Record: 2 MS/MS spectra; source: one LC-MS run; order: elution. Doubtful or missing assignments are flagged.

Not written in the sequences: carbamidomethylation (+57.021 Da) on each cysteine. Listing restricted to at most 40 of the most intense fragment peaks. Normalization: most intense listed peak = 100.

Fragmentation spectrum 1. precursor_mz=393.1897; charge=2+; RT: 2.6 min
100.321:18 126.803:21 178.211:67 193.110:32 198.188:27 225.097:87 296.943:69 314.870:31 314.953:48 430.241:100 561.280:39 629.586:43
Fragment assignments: 430.241 -> y4, 561.280 -> y5 +M, 225.097 -> b2 +SH
Peptide call: SHMPGTR
Est. probability: 60%
Competing matches: other - 40%

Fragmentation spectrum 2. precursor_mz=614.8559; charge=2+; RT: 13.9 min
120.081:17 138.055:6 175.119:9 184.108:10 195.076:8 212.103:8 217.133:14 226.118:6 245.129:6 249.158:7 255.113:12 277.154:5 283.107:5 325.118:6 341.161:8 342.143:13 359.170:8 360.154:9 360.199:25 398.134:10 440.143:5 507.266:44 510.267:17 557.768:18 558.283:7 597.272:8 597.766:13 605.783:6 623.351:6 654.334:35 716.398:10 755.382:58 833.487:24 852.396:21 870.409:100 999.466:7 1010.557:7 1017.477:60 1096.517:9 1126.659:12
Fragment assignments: 175.119 -> y1 +R, 120.081 -> immonium F
Peptide call: AILQEIFPAAR
Est. probability: 30%
Competing matches: other - 70%

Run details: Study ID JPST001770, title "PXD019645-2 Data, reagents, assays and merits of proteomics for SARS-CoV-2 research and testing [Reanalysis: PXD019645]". enzyme=trypsin. The peptides were measured on Orbitrap Fusion Lumos.